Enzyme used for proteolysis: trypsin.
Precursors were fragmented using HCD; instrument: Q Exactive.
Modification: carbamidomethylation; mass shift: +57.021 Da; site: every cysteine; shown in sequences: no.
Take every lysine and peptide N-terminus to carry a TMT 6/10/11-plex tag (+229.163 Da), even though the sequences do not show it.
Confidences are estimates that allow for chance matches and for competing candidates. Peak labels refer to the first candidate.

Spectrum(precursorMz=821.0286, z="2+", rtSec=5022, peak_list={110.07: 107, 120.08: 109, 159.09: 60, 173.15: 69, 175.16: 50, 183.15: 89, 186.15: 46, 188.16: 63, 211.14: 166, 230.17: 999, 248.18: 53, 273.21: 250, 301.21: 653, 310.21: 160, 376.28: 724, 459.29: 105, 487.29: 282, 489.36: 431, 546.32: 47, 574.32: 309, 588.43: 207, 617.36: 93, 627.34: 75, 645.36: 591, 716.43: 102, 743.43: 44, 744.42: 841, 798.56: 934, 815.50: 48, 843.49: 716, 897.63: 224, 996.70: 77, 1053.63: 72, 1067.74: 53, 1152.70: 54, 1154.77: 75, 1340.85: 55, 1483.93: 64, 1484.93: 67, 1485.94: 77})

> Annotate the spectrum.
m/z 376.28: y1
m/z 489.36: y2
m/z 588.43: y3
m/z 798.56: y5
m/z 897.63: y6
m/z 996.70: y7
m/z 1067.74: y8
m/z 1154.77: y9
m/z 1340.85: y10
m/z 301.21: b1
m/z 487.29: b2
m/z 574.32: b3
m/z 645.36: b4
m/z 744.42: b5
m/z 843.49: b6
m/z 1053.63: b8
m/z 1152.70: b9
m/z 627.34: b4-18
m/z 273.21: a1
m/z 459.29: a2
m/z 546.32: a3
m/z 617.36: a4
m/z 716.43: a5
m/z 815.50: a6
m/z 183.15: internal PL-28
m/z 211.14: internal PL
m/z 310.21: internal VPL
m/z 159.09: W immonium
m/z 230.17: cleaved tag

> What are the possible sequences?
AWSAVVPLVIK, 0.99

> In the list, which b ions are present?
b1, b2, b3, b4, b5, b6, b8 and b9.

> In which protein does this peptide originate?
Family with sequence similarity 49 member Ba (LOC100704126, A0A669CME4), residues 107 to 117.

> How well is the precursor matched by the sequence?
Error -0.3 ppm vs. calculated m/z 821.0288.